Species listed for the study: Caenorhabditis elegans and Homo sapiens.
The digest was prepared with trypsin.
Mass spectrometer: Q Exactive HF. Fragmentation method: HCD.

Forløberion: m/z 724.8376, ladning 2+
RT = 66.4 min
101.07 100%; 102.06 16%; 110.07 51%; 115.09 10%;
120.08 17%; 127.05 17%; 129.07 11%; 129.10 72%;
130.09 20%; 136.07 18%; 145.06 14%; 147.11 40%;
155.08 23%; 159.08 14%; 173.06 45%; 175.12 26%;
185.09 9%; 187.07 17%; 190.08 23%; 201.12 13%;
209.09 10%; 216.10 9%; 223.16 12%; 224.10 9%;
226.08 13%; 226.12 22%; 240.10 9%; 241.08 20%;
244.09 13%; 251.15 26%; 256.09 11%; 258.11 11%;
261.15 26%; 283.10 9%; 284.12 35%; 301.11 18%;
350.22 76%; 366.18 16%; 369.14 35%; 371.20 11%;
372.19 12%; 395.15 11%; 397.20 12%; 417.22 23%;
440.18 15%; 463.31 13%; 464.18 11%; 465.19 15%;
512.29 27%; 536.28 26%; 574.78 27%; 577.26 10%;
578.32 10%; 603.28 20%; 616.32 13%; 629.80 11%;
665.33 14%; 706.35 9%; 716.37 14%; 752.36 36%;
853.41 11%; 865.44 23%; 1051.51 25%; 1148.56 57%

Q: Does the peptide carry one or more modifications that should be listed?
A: None to report.

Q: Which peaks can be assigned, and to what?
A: 147.11 y1 +K; 261.15 y2 +N; 536.28 y4 +FQ; 665.33 y5 +E; 752.36 y6 +S; 865.44 y7 +L; 1051.51 y9 +GE; 1148.56 y10 +P; 574.78 y10++; 173.06 b2 +GD; 301.11 b3 +Q; 129.10 y1-H2O; 130.09 y1-NH3; 372.19 y3-NH3; 283.10 b3-H2O; 145.06 a2; 284.12 internal PGE; 101.07 immonium Q; 102.06 immonium E; 120.08 immonium F

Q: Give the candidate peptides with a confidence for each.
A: GDQPGELSEFQNK
Conf.: 99%